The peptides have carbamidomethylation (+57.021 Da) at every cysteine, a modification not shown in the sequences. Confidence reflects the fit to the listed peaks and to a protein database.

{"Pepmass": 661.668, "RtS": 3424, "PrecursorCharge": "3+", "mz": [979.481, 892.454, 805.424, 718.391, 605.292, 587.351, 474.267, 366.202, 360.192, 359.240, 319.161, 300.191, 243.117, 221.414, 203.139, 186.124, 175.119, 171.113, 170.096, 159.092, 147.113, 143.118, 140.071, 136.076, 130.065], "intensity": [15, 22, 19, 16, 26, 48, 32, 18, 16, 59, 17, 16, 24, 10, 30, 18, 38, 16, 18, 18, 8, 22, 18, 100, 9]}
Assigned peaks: {"imm. Y": 136.08, "a2": 143.12, "b2": 171.11, "y1": 175.12, "y3": 359.24, "y4": 474.27, "y5": 587.35, "y6": 718.39, "y7": 805.42, "y8": 892.45, "y9": 979.48}
ID: IGLGTDVAGGYSSSMLDAIR [strong]
Modified residues: none; Formula: C84H139N23O30S; Calculated monoisotopic mass: 1981.9779 Da; Intensity explained: 61%; Measured neutral mass: 1981.982 Da; Order not fixed by the main ion series: I1-G2, L3-Y11, A18-I19

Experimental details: The biological source of the sample is Equus caballus. Recorded for this sample: material: synovial fluid; health: osteochondrosis; extract: ProteoMiner low-abundance protein enrichment, on-bead tryptic digest. Proteins were subjected to digestion with trypsin. Spectra were acquired on Q Exactive.